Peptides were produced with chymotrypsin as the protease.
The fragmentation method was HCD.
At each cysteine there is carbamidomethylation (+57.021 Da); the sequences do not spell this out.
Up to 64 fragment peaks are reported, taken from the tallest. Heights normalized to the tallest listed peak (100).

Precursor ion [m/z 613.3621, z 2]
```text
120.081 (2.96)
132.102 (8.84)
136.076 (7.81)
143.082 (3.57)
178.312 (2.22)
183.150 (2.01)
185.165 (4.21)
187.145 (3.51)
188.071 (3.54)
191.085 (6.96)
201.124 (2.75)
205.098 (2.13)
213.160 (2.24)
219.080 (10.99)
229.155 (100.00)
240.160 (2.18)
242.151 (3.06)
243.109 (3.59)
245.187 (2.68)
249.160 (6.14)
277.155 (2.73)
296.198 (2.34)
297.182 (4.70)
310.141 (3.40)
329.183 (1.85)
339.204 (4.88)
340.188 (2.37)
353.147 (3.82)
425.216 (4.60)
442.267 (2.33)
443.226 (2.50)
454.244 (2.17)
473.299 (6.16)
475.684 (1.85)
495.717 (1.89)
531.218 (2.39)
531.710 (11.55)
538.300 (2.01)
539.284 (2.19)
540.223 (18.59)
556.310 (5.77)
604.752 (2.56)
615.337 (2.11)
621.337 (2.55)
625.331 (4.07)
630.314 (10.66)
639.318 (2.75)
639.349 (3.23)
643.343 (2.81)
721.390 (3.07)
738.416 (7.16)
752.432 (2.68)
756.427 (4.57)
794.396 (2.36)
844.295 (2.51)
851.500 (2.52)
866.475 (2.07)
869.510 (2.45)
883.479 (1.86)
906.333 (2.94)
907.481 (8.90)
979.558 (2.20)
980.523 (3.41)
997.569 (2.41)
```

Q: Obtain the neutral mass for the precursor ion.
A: With 1.00728 as the proton mass, (m/z − 1.00728) × 2 = 1224.710 Da.

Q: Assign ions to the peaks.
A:
mz,ion
132.102,y1+
229.155,y2+
201.124,b2+
556.310,b5+
643.343,b6+
756.427,b7+
869.510,b8+
997.569,b9+
339.204,y3-H2O+
340.188,y3-NH3+
296.198,b3-H2O+
538.300,b5-H2O+
539.284,b5-NH3+
625.331,b6-H2O+
738.416,b7-H2O+
851.500,b8-H2O+
979.558,b9-H2O+
242.151,int. LQ
243.109,int. NQ
329.183,int. TIN
442.267,int. QSLL
443.226,int. INQS

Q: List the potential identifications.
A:
#1 VTINQSLLQPL (confidence 99%)

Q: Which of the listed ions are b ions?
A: b2, b5, b6, b7, b8 and b9.

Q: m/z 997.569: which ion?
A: Assignment for m/z 997.569: b9+, i.e. the first 9 residues (VTINQSLLQ), charge 1+.

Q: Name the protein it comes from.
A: Keratin, type II cytoskeletal 1 (KRT1, P04264), residues 155 to 165; the same sequence is also encoded elsewhere (other genes: 1).